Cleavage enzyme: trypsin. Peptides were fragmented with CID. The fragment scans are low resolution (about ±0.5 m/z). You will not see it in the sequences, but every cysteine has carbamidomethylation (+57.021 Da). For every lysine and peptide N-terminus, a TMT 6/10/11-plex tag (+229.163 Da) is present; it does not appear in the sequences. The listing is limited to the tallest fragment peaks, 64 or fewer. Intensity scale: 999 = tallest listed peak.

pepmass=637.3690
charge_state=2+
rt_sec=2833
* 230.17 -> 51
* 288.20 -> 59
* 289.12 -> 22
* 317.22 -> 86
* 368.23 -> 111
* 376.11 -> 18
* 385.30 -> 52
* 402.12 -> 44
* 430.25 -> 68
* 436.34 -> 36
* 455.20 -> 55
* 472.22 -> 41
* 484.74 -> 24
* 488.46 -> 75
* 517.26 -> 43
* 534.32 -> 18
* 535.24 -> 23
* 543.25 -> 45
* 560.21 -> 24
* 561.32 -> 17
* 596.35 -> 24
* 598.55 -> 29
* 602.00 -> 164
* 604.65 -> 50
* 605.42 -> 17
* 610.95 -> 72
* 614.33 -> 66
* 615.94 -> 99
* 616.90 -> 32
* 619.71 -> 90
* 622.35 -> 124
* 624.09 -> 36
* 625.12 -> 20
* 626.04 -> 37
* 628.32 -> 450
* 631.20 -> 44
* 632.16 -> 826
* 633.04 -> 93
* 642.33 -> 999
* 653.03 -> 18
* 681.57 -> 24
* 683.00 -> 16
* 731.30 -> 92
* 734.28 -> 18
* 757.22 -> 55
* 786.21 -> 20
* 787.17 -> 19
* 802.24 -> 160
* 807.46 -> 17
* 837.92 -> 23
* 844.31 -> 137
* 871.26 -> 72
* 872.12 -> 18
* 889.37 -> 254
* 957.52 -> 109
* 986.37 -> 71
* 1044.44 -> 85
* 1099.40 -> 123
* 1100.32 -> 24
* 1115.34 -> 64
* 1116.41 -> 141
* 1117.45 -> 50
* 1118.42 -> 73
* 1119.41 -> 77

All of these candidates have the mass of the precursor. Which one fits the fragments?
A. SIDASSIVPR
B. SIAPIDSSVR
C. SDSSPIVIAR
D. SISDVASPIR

SISDVASPIR, choice D. Matched fragment ions of the b and y series: 7 for A, 6 for B, 3 for C and 17 for D.

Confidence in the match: 0.99
Fragment annotation: [(642.33, "y6"), (632.16, "b4"), (628.32, "p-H2O++"), (889.37, "b7"), (802.24, "b6"), (844.31, "y8"), (1099.40, "b9"), (368.23, "y3-NH3"), (957.52, "y9"), (633.04, "b4 isotope"), (731.30, "b5"), (317.22, "b1"), (871.26, "b7-H2O"), (986.37, "b8"), (430.25, "b2"), (614.33, "b4-H2O"), (288.20, "y2"), (757.22, "y7"), (455.20, "y4-NH3"), (385.30, "y3"), (543.25, "y5"), (402.12, "a2"), (517.26, "b3"), (472.22, "y4"), (1100.32, "b9 isotope"), (872.12, "b7-H2O isotope")]